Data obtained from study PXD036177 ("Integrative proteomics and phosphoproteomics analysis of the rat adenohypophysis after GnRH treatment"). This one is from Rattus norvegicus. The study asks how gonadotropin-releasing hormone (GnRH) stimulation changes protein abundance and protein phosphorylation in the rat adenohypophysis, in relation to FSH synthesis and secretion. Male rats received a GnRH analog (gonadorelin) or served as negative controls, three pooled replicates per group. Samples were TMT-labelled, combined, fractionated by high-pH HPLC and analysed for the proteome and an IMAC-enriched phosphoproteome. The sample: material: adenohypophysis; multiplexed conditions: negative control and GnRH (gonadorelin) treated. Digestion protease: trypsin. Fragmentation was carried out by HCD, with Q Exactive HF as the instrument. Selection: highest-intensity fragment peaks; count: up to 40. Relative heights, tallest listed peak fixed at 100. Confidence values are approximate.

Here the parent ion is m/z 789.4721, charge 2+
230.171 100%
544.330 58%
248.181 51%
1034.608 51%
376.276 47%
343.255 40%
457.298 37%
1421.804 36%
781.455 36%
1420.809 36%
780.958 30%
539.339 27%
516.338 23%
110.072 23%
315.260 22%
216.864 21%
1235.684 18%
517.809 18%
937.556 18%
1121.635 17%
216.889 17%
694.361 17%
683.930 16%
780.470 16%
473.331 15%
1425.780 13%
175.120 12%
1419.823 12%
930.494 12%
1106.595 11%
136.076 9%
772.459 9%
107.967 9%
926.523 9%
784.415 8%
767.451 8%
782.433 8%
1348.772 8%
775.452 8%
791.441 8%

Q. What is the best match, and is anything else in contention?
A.
* [+229.1629]-LNSPPSTIYK[+229.1629] 0.99

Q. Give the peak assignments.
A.
376.276,y1
539.339,y2
937.556,y6
1034.608,y7
517.809,y7++
1121.635,y8
1235.684,y9
343.255,b1
457.298,b2
544.330,b3
926.523,b7
315.260,a1
516.338,a3
780.470,precursor-H2O++
780.958,precursor-NH3++
136.076,imm. Y
230.171,cleaved tag
781.455,precursor-NH3++ iso1

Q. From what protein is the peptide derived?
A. Fibronectin type III domain containing 3B (Fndc3b, A0ABK0LL52), residues 206 to 215 (other genes whose proteins hold it: 1).